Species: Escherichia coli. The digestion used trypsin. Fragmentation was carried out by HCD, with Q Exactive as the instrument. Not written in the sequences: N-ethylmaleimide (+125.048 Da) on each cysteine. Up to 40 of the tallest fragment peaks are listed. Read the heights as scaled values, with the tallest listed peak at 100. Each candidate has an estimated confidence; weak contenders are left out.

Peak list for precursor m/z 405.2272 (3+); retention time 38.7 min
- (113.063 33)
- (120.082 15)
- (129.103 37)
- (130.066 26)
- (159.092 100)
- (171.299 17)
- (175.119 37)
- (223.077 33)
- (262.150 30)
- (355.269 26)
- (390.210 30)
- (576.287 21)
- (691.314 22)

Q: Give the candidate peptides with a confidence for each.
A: KLIPADWQSR
Estimated probability: 99%
Could also be: none found

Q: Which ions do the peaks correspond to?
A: {"159.092": "imm(W)", "175.119": "y1", "262.150": "y2", "390.210": "y3", "355.269": "b3", "691.314": "y5", "576.287": "y4"}

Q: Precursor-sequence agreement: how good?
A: m/z calculated: 405.2278. Resulting error: -1.4 ppm.

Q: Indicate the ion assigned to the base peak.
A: The ion at m/z 159.092 is imm(W), corresponding to the immonium ion of tryptophan.

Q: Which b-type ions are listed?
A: b3.

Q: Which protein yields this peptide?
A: Thiosulfate-binding protein (cysP, P16700), residues 101 to 110.